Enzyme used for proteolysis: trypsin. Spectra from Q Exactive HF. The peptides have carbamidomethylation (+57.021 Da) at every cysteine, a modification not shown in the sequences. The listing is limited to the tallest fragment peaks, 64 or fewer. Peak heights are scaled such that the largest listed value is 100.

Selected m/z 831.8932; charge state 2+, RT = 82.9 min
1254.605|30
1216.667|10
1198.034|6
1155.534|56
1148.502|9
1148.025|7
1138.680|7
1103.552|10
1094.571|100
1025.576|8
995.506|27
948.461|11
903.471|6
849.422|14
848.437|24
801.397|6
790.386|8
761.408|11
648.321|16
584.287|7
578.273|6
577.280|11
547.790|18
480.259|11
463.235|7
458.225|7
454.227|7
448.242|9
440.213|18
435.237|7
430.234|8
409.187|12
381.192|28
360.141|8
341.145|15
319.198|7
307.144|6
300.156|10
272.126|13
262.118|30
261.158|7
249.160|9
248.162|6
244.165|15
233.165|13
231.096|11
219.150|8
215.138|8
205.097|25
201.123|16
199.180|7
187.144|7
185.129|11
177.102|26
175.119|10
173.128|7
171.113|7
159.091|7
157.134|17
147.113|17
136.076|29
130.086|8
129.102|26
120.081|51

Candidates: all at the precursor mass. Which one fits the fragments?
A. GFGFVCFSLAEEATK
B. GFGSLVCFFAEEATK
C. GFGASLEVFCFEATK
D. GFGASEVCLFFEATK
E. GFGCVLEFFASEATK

A fits best.

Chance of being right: 99%
Marked peaks: imm F = 120.08; y1-H2O = 129.10; y1-NH3 = 130.09; y1 = 147.11; a2 = 177.10; b2 = 205.10; y2 = 248.16; b3 = 262.12; y3 = 319.20; a4 = 381.19; b4 = 409.19; y4-H2O = 430.23; y4 = 448.24; y5 = 577.28; y10^2 = 578.27; y6 = 648.32; y7 = 761.41; y8 = 848.44; y9 = 995.51; y10 = 1155.53; y11 = 1254.61